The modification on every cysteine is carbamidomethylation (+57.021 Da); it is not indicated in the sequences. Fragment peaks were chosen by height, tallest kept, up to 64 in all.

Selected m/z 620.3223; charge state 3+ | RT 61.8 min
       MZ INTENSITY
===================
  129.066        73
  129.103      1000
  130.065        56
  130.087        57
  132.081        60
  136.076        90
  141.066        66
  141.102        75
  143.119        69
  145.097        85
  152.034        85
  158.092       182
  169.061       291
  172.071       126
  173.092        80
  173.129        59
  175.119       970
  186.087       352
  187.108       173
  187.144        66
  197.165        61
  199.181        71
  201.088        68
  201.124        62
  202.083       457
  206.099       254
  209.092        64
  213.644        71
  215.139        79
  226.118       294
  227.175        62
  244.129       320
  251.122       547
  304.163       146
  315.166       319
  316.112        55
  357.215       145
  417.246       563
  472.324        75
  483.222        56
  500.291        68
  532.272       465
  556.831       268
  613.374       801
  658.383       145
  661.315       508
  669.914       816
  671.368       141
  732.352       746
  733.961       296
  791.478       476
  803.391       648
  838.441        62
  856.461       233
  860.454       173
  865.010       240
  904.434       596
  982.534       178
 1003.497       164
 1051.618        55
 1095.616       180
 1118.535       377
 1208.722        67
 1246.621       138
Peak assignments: y1 (175.12), y2 (304.16), y3 (417.25), y4 (532.27), y5 (661.32), y6 (732.35), y7 (803.39), y8 (904.43), y9 (1003.50), y10 (1118.54), y11 (1246.62), b2 (186.09), b8 (856.46), b2-17 (169.06), b5-17 (483.22), b8-18 (838.44), a2 (158.09), int TA-28 (145.10), int TA (173.09), int VT-28 (173.13), int LL-28 (199.18), int AE (201.09), int VT (201.12), int SN (202.08), int LL (227.18), int KD (244.13), int SNL (315.17), int AED (316.11), int LKD (357.22)
Sequence: GQSNLLKDVTAAEDLER
Assignment confidence: very strong
Alternatives: -
Mods: none | Molecular formula: C77H131N23O30 | Intensity explained: 53% | Cleavages seen: 12 of 16 | Protein match: Heat-inducible transcription repressor HrcA (hrcA, N0BC42) | Location: 255-271 | Order not fixed by the main ion series: G1-Q2, S3-L6

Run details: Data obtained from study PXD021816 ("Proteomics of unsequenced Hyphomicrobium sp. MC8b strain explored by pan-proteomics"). Sampled organism(s): Hyphomicrobium sp. MC8b. Sample conditions: strain: MC8b; material: cells; medium: mineral minimal medium; time: exponential phase; genome: PRJEB40967. Cleaved with trypsin. The mass spectrometer used for acquisition was Q Exactive HF.